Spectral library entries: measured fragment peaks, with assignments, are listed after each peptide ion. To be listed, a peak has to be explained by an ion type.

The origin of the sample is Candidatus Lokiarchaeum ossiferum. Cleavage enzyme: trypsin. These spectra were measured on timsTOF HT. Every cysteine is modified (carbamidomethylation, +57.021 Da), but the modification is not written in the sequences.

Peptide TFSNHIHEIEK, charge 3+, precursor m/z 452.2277
221.13:21.2 a2
389.24:16.8 y3
446.56:14.3 parent-NH3 3+
474.72:7.8 b8-H2O 2+
510.26:11.0 y8 2+
518.29:15.9 y4
544.77:11.5 y9-H2O 2+
553.78:100.0 y9 2+
627.31:18.3 y10 2+
655.34:45.5 y5
768.43:29.0 y6
905.49:9.7 y7
1079.54:10.7 b9
Est. probability: 99%

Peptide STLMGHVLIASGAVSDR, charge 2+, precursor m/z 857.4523
360.15:19.6 y3-NH3
599.29:24.0 a6
612.83:16.5 y12 2+
627.30:26.0 b6
641.35:61.1 y13 2+
691.34:44.8 y7
726.36:88.6 b7
762.37:49.0 y8
839.44:22.3 b8
848.44:14.5 parent-H2O 2+
875.46:62.2 y9
970.53:14.5 y10-H2O
988.54:100.0 y10
1023.57:14.5 b10
1087.61:20.5 y11
1110.58:15.3 b11
1281.68:37.0 y13
Est. probability: 99%

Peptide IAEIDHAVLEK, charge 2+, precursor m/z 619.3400
518.28:48.1 y9-H2O 2+
527.29:57.6 y9 2+
542.28:36.6 b5
559.34:29.0 y5
562.80:100.0 y10 2+
811.44:63.3 y7
849.44:90.6 b8
924.52:32.7 y8
962.53:50.5 b9
1053.56:36.9 y9
1124.60:35.8 y10
Est. probability: 99%

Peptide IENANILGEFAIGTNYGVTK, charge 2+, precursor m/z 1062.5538
347.23:16.0 y3
404.24:15.5 y4
428.22:13.2 b4
525.23:15.5 b5-NH3
567.31:14.3 y5
638.31:60.6 b6-NH3
655.34:100.0 b6
681.35:14.3 y6
735.38:15.8 y14 2+
808.43:14.5 b8-NH3
825.46:21.0 b8
839.42:87.4 y8
1006.51:14.0 y10-NH3
1023.54:16.0 y10
1053.54:13.4 parent-H2O 2+
1054.03:21.2 parent-H2O 2+ M+1
1054.04:28.5 parent-NH3 2+
1170.61:18.1 y11
1285.70:14.5 b12
1356.67:36.8 y13
Est. probability: 99%

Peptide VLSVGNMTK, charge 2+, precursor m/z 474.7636
248.16:2.3 y2
300.19:2.5 b3
379.20:4.8 y3
438.27:1.7 b5-H2O
493.24:6.2 y4
550.26:22.9 y5
649.34:13.9 y6
718.36:3.7 y7-H2O
719.34:3.2 y7-NH3
736.37:100.0 y7
849.45:3.1 y8
Est. probability: 99%

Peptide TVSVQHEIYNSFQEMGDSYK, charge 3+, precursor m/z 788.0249
397.21:22.4 y3
447.73:24.3 b8 2+
479.20:23.3 y8 2+
512.24:20.1 y4
569.26:43.3 y5
577.77:18.0 b10-NH3 2+
587.74:20.0 y10-NH3 2+
620.80:55.0 b11-H2O 2+
629.80:38.0 b11 2+
694.32:17.6 b12-H2O 2+
700.30:36.9 y6
782.35:21.2 parent-NH3 3+
829.34:43.7 y7
831.89:43.0 b14 2+
957.40:100.0 y8
1057.53:23.8 b9
1081.47:70.6 y18 2+
Est. probability: 99%